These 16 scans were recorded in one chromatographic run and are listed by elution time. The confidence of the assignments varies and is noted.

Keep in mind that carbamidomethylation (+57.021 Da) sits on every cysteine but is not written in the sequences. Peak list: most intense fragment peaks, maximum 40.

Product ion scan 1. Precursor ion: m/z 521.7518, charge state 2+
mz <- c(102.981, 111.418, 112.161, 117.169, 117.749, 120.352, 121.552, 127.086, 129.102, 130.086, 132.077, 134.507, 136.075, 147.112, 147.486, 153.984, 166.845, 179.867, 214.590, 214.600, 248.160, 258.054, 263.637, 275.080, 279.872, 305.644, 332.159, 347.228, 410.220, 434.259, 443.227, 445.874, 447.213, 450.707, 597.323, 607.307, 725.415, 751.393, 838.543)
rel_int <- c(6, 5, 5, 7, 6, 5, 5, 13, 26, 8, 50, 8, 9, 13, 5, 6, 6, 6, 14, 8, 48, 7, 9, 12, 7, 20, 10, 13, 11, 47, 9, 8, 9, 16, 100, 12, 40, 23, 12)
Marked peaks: [(147.112, "y1 +K"), (248.160, "y2 +T"), (347.228, "y3 +V"), (434.259, "y4 +S"), (597.323, "y5 +Y"), (275.080, "b2 +NC"), (129.102, "y1-18"), (130.086, "y1-17"), (258.054, "b2-17"), (136.075, "Y immonium")]
ID: NCK[Acetyl]YSVTK selected as M+1 (prob. 90%)
Chemical formula: C44H72N12O15S | Calculated monoisotopic mass: 1040.4961 Da | Explained intensity: 45% | Bonds covered: 6 of 7

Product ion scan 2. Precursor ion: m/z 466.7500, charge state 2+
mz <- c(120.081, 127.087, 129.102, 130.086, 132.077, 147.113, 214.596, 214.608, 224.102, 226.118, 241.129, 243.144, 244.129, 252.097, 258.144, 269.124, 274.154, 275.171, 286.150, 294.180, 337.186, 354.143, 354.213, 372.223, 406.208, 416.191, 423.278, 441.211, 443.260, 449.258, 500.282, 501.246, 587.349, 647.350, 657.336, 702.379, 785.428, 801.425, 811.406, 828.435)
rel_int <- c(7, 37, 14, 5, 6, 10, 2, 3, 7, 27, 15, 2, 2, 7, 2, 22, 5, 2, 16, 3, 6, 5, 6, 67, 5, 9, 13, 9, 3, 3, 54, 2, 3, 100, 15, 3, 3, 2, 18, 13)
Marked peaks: [(147.113, "y1 +K"), (275.171, "y2 +Q"), (372.223, "y3 +P"), (443.260, "y4 +A"), (500.282, "y5 +G"), (647.350, "y6 +F"), (657.336, "b6"), (129.102, "y1-18"), (130.086, "y1-17"), (258.144, "y2-17"), (354.213, "y3-18"), (226.118, "int PQ"), (120.081, "F immonium")]
ID: NK[Acetyl]FGAPQK selected as M+1 (prob. 75%); N[Deamidated]K[Acetyl]FGAPQK (prob. 15%)

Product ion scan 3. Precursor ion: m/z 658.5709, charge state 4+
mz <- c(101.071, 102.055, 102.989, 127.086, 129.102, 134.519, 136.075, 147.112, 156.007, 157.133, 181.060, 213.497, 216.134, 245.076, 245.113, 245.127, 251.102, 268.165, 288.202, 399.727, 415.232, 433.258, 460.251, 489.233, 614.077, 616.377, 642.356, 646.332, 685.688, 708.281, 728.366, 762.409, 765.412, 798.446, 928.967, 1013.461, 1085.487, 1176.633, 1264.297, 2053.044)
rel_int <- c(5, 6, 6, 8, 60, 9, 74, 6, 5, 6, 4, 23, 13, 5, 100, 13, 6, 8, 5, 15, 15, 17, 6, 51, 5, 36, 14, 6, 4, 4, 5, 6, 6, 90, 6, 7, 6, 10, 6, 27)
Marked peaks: [(147.112, "y1 +K"), (460.251, "y4 +GQQ"), (798.446, "y7 +PIQ"), (399.727, "y7^2"), (1176.633, "y10 +YSK"), (646.332, "y11^2 +D"), (2053.044, "y17"), (245.076, "b2 +ED"), (129.102, "y1-18"), (102.055, "a1"), (101.071, "Q immonium"), (136.075, "Y immonium")]
ID: EDYK[Acetyl]VRVDEYDYSKPIQGQQK selected as M+1 (prob. 85%); another sequence or form (prob. 15%)
Chemical formula: C116H176N30O40 | Calculated monoisotopic mass: 2629.2660 Da | Explained intensity: 44% | Bonds covered: 7 of 20

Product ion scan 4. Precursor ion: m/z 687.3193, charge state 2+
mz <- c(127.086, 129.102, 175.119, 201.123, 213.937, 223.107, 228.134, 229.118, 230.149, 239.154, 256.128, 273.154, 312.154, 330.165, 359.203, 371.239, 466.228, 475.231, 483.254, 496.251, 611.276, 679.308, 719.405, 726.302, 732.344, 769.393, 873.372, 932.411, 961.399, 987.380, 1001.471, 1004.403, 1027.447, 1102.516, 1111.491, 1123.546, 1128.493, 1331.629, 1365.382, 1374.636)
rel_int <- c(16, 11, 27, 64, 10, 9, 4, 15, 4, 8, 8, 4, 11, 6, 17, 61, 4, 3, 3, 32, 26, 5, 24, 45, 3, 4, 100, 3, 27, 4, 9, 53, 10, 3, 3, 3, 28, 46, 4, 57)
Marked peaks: [(175.119, "y1 +R"), (496.251, "y4 +GTY"), (611.276, "y5 +D"), (726.302, "y6 +D"), (873.372, "y7 +F"), (229.118, "b2 +DI"), (330.165, "b3 +T"), (312.154, "b3-18"), (201.123, "a2")]
ID: DITK[Acetyl]FDDGTYR selected as M+1 (prob. 99%)
Chemical formula: C60H89N15O22 | Calculated monoisotopic mass: 1371.6307 Da | Explained intensity: 42% | Bonds covered: 7 of 10

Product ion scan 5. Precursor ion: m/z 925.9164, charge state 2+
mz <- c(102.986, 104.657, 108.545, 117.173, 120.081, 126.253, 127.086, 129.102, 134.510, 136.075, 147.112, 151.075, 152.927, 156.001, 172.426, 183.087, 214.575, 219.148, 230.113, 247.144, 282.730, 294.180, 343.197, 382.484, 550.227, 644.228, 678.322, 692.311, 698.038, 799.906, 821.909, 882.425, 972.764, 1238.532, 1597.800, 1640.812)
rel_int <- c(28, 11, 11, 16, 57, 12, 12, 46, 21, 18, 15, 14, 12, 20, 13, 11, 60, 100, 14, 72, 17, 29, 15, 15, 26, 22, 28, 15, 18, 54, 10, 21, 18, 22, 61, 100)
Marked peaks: [(147.112, "y1 +K"), (550.227, "y4 +CQD"), (247.144, "b2 +VF"), (129.102, "y1-18"), (219.148, "a2"), (120.081, "F immonium"), (136.075, "Y immonium")]
ID: VFADYEEYIK[Acetyl]CQDK selected as M+1 (prob. 60%); another sequence or form (prob. 40%)

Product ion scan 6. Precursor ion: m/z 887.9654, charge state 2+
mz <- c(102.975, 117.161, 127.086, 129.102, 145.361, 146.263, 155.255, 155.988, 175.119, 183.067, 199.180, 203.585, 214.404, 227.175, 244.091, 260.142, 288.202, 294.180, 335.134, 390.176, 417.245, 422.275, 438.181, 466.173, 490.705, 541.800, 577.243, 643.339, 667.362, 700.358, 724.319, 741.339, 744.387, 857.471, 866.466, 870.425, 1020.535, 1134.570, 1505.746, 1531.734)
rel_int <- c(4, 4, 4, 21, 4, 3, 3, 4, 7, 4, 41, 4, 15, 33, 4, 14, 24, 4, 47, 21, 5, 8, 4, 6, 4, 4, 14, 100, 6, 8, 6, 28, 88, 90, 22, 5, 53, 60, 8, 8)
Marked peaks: [(175.119, "y1 +R"), (288.202, "y2 +L"), (417.245, "y3 +E"), (643.339, "y5 +PE"), (744.387, "y6 +T"), (857.471, "y7 +I"), (1020.535, "y8 +Y"), (1134.570, "y9 +N"), (227.175, "b2 +IL"), (199.180, "a2"), (244.091, "int AGD")]
ID: ILAGDK[Acetyl]NYITPEELR selected as M+1 (prob. 85%); another sequence or form (prob. 15%)
Chemical formula: C79H128N20O26 | Calculated monoisotopic mass: 1772.9309 Da | Explained intensity: 64% | Bonds covered: 9 of 14

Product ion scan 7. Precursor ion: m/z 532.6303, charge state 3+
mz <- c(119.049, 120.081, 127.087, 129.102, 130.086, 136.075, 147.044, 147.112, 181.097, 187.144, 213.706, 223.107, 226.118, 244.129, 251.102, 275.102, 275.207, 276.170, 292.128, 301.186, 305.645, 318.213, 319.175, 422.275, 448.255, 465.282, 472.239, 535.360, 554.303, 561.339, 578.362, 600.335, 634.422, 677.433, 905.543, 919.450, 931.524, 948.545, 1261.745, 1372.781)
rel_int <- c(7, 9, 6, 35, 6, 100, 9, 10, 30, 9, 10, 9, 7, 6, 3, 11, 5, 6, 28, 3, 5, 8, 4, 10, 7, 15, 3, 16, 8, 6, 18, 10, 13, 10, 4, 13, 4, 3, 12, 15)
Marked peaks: [(147.112, "y1 +K"), (275.207, "y2 +K"), (422.275, "y3 +F"), (535.360, "y4 +L"), (634.422, "y5 +V"), (905.543, "y8 +DGV"), (292.128, "b2 +YQ"), (129.102, "y1-18"), (130.086, "y1-17"), (275.102, "b2-17"), (276.170, "int FK"), (120.081, "F immonium"), (136.075, "Y immonium")]
ID: YQLDK[Acetyl]DGVVLFKK selected as M+1 (prob. 99%)
Chemical formula: C75H119N17O21 | Calculated monoisotopic mass: 1593.8766 Da | Explained intensity: 51% | Bonds covered: 7 of 12

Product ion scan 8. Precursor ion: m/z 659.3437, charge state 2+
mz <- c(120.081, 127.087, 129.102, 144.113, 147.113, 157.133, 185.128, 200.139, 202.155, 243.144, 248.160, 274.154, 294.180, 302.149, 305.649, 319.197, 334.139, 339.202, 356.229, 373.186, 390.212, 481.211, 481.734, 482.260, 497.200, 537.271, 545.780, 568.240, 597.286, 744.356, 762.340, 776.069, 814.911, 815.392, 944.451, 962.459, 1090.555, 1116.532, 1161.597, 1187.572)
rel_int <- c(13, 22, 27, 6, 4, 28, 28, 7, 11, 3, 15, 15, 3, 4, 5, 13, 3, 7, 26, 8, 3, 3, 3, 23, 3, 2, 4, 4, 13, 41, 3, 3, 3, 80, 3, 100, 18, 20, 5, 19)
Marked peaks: [(147.113, "y1 +K"), (248.160, "y2 +T"), (319.197, "y3 +A"), (482.260, "y4 +Y"), (597.286, "y5 +D"), (744.356, "y6 +F"), (815.392, "y7 +A"), (962.459, "y8 +F"), (481.734, "y8^2"), (185.128, "b2 +IA"), (129.102, "y1-18"), (944.451, "y8-18"), (157.133, "a2"), (334.139, "int AFD"), (481.211, "int FAFD"), (497.200, "int AFDY"), (120.081, "F immonium")]
ID: IAK[Acetyl]FAFDYATK selected as M+1 (prob. 99%)
Chemical formula: C64H93N13O17 | Calculated monoisotopic mass: 1315.6812 Da | Explained intensity: 67% | Bonds covered: 9 of 10

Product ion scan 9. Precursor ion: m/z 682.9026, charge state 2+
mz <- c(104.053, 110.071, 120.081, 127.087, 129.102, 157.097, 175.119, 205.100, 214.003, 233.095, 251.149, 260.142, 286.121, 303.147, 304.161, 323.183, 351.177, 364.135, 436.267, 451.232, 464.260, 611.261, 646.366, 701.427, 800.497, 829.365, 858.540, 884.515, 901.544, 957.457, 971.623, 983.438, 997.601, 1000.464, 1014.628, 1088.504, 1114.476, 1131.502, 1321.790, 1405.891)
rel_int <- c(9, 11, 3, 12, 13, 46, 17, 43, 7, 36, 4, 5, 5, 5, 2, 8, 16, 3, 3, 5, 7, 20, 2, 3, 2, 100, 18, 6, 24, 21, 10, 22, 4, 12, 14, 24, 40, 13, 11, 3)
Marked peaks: [(175.119, "y1 +R"), (701.427, "y5"), (800.497, "y6 +V"), (901.544, "y7 +T"), (1014.628, "y8 +L"), (351.177, "b4"), (464.260, "b5 +L"), (884.515, "y7-17"), (997.601, "y8-17"), (646.366, "b7-18"), (323.183, "a4"), (436.267, "a5"), (110.071, "H immonium")]
ID: AAAHLTVIEK[Carbamyl]LR (prob. 35%); another sequence or form (prob. 65%)

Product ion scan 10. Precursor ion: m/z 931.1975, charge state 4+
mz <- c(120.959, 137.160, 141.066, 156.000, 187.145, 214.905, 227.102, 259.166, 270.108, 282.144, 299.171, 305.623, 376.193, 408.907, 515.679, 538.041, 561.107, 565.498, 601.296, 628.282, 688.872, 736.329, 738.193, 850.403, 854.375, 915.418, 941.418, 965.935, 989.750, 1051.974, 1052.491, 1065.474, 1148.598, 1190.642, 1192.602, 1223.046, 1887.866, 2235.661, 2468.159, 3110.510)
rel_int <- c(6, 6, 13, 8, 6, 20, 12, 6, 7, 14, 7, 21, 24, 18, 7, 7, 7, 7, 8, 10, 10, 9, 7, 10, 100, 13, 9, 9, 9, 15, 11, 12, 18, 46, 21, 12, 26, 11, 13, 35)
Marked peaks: [(376.193, "y4"), (628.282, "y6 +HD"), (854.375, "y8 +PE"), (736.329, "y12^2"), (915.418, "y16^2"), (965.935, "y17^2 +T"), (1148.598, "b12"), (141.066, "b2-18"), (270.108, "b3-18"), (282.144, "int PPS")]
ID: ASEPPSPPGKVTLTDVSQTSASLMWEK[Carbamyl]PEHDGGSR (prob. 30%); another sequence or form (prob. 70%)

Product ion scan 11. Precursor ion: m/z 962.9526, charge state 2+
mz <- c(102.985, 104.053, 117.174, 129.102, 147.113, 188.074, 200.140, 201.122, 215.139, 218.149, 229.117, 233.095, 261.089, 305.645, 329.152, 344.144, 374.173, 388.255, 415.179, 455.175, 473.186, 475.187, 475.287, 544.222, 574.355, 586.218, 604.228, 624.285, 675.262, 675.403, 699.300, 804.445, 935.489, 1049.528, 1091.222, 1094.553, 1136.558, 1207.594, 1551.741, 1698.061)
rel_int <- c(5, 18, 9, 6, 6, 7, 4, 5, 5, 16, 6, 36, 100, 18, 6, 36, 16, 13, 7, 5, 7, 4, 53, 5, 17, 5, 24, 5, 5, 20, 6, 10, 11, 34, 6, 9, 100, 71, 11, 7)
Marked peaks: [(147.113, "y1 +K"), (218.149, "y2 +A"), (388.255, "y3 +K[Acetyl]"), (475.287, "y4 +S"), (574.355, "y5 +V"), (675.403, "y6 +T"), (804.445, "y7 +E"), (935.489, "y8 +M"), (1049.528, "y9 +N"), (1136.558, "y10 +S"), (1207.594, "y11 +A"), (261.089, "b2 +ME"), (374.173, "b3 +I"), (604.228, "b5 +DD"), (129.102, "y1-18"), (200.140, "y2-18"), (201.122, "y2-17"), (586.218, "b5-18"), (699.300, "b6-18"), (233.095, "a2"), (229.117, "int ID"), (344.144, "int IDD"), (415.179, "int DDLA"), (473.186, "int EIDD"), (104.053, "M immonium")]
ID: MEIDDLASNMETVSK[Acetyl]AK selected as M+1 (prob. 99%)
Chemical formula: C79H134N20O31S2 | Calculated monoisotopic mass: 1922.8965 Da | Explained intensity: 85% | Bonds covered: 14 of 16

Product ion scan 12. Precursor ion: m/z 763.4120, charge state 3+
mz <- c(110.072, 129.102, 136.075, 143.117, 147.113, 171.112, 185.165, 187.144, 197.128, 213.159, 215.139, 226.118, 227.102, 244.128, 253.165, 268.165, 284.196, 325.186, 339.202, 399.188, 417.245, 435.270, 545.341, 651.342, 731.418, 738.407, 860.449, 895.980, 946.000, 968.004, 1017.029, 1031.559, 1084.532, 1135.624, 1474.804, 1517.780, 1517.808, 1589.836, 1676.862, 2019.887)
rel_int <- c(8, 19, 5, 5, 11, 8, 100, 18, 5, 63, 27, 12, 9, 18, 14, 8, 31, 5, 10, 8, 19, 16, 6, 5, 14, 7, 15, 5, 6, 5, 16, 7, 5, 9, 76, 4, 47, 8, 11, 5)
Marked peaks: [(147.113, "y1 +K"), (417.245, "y4 +GNV"), (545.341, "y5 +K"), (731.418, "y6 +W"), (213.159, "b2 +IV"), (284.196, "b3 +A"), (129.102, "y1-18"), (185.165, "a2"), (226.118, "int AAT-18"), (244.128, "int AAT"), (143.117, "K(ac) immonium")]
ID: IVAATLSDPELFK[Acetyl]EWKGNVK selected as M+1 (prob. 80%); [Acetyl]-IVAATLSDPELFKEWKGNVK selected as M+1 (prob. 10%)

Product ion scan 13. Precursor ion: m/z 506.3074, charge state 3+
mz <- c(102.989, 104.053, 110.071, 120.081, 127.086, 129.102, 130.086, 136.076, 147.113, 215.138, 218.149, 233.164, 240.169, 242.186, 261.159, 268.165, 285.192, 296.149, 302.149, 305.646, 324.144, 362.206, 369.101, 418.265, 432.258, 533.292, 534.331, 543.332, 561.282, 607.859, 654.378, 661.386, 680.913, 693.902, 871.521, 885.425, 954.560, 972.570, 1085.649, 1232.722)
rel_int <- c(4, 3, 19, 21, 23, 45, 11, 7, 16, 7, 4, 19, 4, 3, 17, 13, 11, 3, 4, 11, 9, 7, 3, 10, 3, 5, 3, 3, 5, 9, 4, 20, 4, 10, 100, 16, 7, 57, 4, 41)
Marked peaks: [(147.113, "y1 +K"), (218.149, "y2 +A"), (418.265, "y4 +VT"), (533.292, "y5 +D"), (661.386, "y6 +K"), (871.521, "y8 +PL"), (972.570, "y9 +T"), (1085.649, "y10 +L"), (543.332, "y10^2"), (1232.722, "y11 +F"), (129.102, "y1-18"), (130.086, "y1-17"), (954.560, "y9-18"), (607.859, "y11-18^2"), (215.138, "int LT"), (233.164, "int FL-28"), (242.186, "int LK"), (261.159, "int FL"), (362.206, "int FLT"), (654.378, "int PLKDVT"), (120.081, "F immonium")]
ID: LK[Acetyl]FLTPLKDVTAK selected as M+1 (prob. 99%)
Chemical formula: C72H122N16O19 | Calculated monoisotopic mass: 1514.9072 Da | Explained intensity: 73% | Bonds covered: 9 of 12

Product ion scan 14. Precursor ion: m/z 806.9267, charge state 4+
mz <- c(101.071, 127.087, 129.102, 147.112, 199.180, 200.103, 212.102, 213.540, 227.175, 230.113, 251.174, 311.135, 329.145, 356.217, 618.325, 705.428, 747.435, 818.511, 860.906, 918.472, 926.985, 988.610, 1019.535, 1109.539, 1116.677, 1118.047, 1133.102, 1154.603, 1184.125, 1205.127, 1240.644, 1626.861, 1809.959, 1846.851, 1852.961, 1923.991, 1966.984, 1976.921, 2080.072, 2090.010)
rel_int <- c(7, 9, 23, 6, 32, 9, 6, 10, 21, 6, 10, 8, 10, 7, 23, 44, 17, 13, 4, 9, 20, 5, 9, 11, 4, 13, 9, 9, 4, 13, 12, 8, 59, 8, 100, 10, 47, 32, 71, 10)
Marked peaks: [(147.112, "y1 +K"), (705.428, "y6"), (818.511, "y7 +L"), (988.610, "y8 +K[Acetyl]"), (1116.677, "y9 +Q"), (230.113, "b2 +QT"), (1118.047, "b19^2"), (129.102, "y1-18"), (212.102, "b2-18"), (1976.921, "b17-17"), (2090.010, "b18-17"), (1109.539, "b19-17^2"), (101.071, "a1")]
ID: QTMQVDEHARPQTTLEQLQK[Acetyl]LPSVFKK selected as M+2 (prob. 60%); another sequence or form (prob. 40%)

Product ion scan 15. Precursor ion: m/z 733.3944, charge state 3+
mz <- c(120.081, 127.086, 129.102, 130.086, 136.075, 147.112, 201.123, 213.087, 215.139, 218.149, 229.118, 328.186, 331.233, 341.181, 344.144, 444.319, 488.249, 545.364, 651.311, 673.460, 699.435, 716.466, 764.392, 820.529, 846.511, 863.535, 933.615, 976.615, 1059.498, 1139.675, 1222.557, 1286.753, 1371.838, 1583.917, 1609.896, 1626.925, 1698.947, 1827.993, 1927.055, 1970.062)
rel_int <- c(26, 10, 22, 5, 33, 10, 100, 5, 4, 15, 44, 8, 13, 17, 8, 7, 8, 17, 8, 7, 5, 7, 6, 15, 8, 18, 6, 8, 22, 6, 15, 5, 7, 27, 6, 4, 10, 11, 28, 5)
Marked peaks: [(147.112, "y1 +K"), (218.149, "y2 +A"), (331.233, "y3 +L"), (444.319, "y4 +I"), (545.364, "y5 +T"), (716.466, "y6 +K[Carbamyl]"), (863.535, "y7 +F"), (976.615, "y8 +I"), (1139.675, "y9 +Y"), (1286.753, "y10 +F"), (1626.925, "y13 +PDK"), (1970.062, "y16 +VED"), (229.118, "b2 +DI"), (328.186, "b3 +V"), (1059.498, "b9"), (1222.557, "b10 +Y"), (129.102, "y1-18"), (130.086, "y1-17"), (699.435, "y6-17"), (846.511, "y7-17"), (1609.896, "y13-17"), (201.123, "a2"), (213.087, "int DP"), (215.139, "int TI"), (341.181, "int PDK"), (344.144, "int VED"), (488.249, "int PDKF"), (651.311, "int PDKFY"), (764.392, "int PDKFYI"), (120.081, "F immonium"), (136.075, "Y immonium")]
ID: DIVEDPDKFYIFK[Carbamyl]TILAK (prob. 90%)
Chemical formula: C104H160N22O30 | Calculated monoisotopic mass: 2197.1671 Da | Explained intensity: 79% | Bonds covered: 13 of 17

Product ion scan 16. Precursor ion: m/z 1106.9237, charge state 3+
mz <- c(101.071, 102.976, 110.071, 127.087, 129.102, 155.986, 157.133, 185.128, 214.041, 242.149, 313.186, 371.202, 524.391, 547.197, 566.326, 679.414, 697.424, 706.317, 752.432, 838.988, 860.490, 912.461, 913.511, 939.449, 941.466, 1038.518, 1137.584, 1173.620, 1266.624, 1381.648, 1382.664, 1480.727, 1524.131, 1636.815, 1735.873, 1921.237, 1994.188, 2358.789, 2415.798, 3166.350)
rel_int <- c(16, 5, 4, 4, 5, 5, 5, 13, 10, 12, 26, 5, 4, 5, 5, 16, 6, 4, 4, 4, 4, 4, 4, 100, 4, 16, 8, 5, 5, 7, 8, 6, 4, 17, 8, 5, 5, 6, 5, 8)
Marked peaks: [(371.202, "y3 +HSK"), (939.449, "y8"), (1038.518, "y9 +V"), (1137.584, "y10 +V"), (1266.624, "y11 +E"), (1381.648, "y12 +D"), (1480.727, "y13 +V"), (1636.815, "y15 +GV"), (1735.873, "y16 +V"), (185.128, "b2 +AL"), (313.186, "b3 +Q"), (697.424, "b7"), (129.102, "y1-18"), (566.326, "b6-18"), (679.414, "b7-18"), (913.511, "b9-18"), (157.133, "a2"), (242.149, "int LQ"), (706.317, "int PEDQVH"), (101.071, "Q immonium"), (110.071, "H immonium")]
ID: ALQLGTLFSPAEALK[Acetyl]VGVVDEVVPEDQVHSK selected as M+1 (prob. 90%)
Chemical formula: C149H241N37O48 | Calculated monoisotopic mass: 3316.7555 Da | Explained intensity: 74% | Bonds covered: 12 of 30

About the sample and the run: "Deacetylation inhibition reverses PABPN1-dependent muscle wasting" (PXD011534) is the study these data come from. Organism(s): Mus musculus. The study asks how reduced PABPN1 levels cause muscle wasting by comparing proteome and acetylome of mouse muscles expressing shRNA against PABPN1 with control muscles. Acetylated peptides were enriched with anti-acetyl-lysine beads and analysed alongside total proteomes. Sample details: genotype: PABPN1 knockdown (shRNA); extract: acetyl-lysine peptide enrichment. Digestion enzyme: trypsin. Analysis was carried out on Q Exactive.